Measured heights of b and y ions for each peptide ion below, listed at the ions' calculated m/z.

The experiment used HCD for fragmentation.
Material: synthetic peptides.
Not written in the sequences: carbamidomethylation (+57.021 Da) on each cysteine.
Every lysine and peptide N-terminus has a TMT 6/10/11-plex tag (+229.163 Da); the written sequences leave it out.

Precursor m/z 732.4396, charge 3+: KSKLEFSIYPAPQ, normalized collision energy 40
147.076,32.0 <y1>
244.129,100.0 <y2>
315.166,2.0 <y3>
412.219,1.0 <y4>
516.363,3.0 <b3²⁺>
572.905,3.0 <b4²⁺>
587.428,3.0 <b1>
637.426,21.0 <b5²⁺>
710.960,18.0 <b6²⁺>
754.476,56.0 <b7²⁺>
811.018,16.0 <b8²⁺>
892.550,9.0 <b9²⁺>

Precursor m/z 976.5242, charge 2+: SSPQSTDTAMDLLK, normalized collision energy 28
317.202,22.0 <b1>
376.276,71.0 <y1>
404.234,71.0 <b2>
489.360,24.0 <y2>
602.444,100.0 <y3>
629.346,22.0 <b4>
716.378,13.0 <b5>
717.471,18.0 <y4>
774.911,16.0 <y12²⁺>
817.425,10.0 <b6>
818.427,15.0 <y13²⁺>
848.511,19.0 <y5>
919.548,14.0 <y6>
932.452,71.0 <b7>
1020.596,62.0 <y7>
1104.537,11.0 <b9>
1135.623,11.0 <y8>
1235.578,10.0 <b10>
1236.671,14.0 <y9>
1323.703,13.0 <y10>
1350.604,58.0 <b11>
1463.689,9.0 <b12>
1548.814,25.0 <y12>
1576.773,12.0 <b13>
1635.846,6.0 <y13>

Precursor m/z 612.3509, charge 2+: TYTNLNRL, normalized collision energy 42
132.102,2.0 <y1>
288.203,10.0 <y2>
331.218,38.0 <b1>
402.246,14.0 <y3>
494.281,40.0 <b2>
515.330,6.0 <y4>
546.804,16.0 <b7²⁺>
595.329,45.0 <b3>
629.373,8.0 <y5>
709.372,100.0 <b4>
730.421,16.0 <y6>
822.456,22.0 <b5>
893.484,21.0 <y7>
936.499,17.0 <b6>